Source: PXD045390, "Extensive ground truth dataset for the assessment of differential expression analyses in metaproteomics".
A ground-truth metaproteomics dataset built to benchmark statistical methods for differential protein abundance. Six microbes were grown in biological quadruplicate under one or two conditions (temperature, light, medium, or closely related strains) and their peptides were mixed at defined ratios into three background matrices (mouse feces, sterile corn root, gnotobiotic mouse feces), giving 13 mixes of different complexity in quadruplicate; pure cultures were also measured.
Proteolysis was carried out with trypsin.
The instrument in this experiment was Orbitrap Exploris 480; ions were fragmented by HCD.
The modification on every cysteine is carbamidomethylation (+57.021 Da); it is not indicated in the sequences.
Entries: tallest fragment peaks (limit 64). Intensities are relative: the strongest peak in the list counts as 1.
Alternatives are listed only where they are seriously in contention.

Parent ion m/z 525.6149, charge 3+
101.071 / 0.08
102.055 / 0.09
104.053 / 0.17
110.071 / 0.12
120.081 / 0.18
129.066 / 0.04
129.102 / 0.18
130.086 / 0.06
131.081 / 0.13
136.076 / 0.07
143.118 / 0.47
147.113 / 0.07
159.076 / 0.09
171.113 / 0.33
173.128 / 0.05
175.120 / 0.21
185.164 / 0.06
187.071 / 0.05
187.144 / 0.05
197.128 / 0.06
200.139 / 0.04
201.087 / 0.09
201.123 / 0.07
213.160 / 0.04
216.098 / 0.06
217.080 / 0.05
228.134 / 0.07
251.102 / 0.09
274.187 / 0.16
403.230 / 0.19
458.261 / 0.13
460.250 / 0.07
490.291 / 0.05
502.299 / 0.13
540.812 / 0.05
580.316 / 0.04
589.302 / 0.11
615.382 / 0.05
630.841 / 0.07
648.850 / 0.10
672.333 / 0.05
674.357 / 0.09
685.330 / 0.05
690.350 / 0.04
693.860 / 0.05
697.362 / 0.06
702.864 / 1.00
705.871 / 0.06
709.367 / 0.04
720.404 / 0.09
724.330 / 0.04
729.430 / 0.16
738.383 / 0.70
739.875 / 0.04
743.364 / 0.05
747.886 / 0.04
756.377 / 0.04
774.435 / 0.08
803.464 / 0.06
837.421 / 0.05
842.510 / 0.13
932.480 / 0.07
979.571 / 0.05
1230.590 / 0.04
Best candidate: VAGSTARPDFIIGDR, 99%
Theoretical neutral mass: 1573.8213 Da | Bond coverage: 9 of 14 | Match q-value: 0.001 | Precursor neutral mass: 1573.823 Da | Order not shown by the fragments: A6-R7, P8-D9, F10-I11, I12-D14
Annotation: 175.120 -> y(1); 460.250 -> y(4); 720.404 -> y(6); 932.480 -> y(8); 580.316 -> y(10)^2; 630.841 -> y(11)^2; 674.357 -> y(12)^2; 702.864 -> y(13)^2; 738.383 -> y(14)^2; 171.113 -> b(2); 228.134 -> b(3); 693.860 -> y(13)-H2O^2; 837.421 -> b(9)-H2O; 143.118 -> a(2); 200.139 -> a(3); 101.071 -> AG-CO internal; 129.066 -> AG internal; 216.098 -> AGS internal; 120.081 -> immonium F
Apparently also in the isolation window: KLSEMTNSETHLNIVEVR, charge 4, m/z 525.77; its peaks: 274.187 -> y(2); 403.230 -> y(3); 458.261 -> b(4); 502.299 -> y(4); 589.302 -> b(5); 615.382 -> y(5); 690.350 -> b(6); 729.430 -> y(6); 842.510 -> y(7); 979.571 -> y(8)